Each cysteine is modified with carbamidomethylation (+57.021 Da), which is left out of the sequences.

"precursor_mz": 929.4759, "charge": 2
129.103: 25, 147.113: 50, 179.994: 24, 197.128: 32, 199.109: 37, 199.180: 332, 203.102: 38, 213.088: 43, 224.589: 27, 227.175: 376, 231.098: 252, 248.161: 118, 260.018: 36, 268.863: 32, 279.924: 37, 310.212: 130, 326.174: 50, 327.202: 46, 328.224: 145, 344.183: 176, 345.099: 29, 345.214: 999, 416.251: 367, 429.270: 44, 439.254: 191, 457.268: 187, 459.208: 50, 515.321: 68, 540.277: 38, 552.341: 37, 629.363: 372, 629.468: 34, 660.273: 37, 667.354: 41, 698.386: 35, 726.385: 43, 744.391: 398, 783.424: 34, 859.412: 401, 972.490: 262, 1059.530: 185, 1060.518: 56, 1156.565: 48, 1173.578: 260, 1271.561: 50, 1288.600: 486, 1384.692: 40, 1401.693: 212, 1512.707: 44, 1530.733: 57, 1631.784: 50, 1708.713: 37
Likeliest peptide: LLTELDNSIDN[Deamidated]NVAPTK
Est. probability: 90%
Lower-ranked matches: LLTELDNSIDNN[Deamidated]VAPTK (confidence 10%)
Molecular formula: C79H132N20O31 | Calculated monoisotopic mass: 1856.9367 Da | Precursor error: +0.3 ppm | Backbone bonds with an ion: 15 of 16 | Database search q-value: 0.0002 | Source protein: Neural/ectodermal development factor IMP-L2-like (LOC113505698, A0A7E5WVW4) | Measured neutral mass: 1856.937 Da | Order taken from the database: none
Annotation (first sequence): 129.103: y1-H2O | 147.113: y1 | 199.109: internal PT | 199.180: a2 | 203.102: internal TE-CO | 213.088: internal TE-H2O | 227.175: b2 | 231.098: internal TE | 248.161: y2 | 310.212: b3-H2O | 326.174: internal LTE-H2O | 327.202: y3-H2O | 328.224: b3 | 344.183: internal LTE | 345.214: y3 | 416.251: y4 | 429.270: a4 | 439.254: b4-H2O | 457.268: b4 | 459.208: internal TELD | 515.321: y5 | 552.341: b5-H2O | 629.363: y6 | 726.385: y7-H2O | 744.391: y7 | 859.412: y8 | 972.490: y9 | 1059.530: y10 | 1156.565: y11-NH3 | 1173.578: y11 | 1271.561: y12-NH3 | 1288.600: y12 | 1401.693: y13 | 1512.707: y14-H2O | 1530.733: y14 | 1631.784: y15

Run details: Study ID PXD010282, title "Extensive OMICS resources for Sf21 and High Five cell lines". The study's record names Spodoptera frugiperda and Trichoplusia ni. The sample: strain: High Five; material: cells; extract: tryptic peptides, high pH reversed-phase prefractionated; method: MaxQuant Andromeda peak list, HCD FTMS. Digested with trypsin. Fragment peaks have been charge-reduced to 1+ wherever their charge could be determined.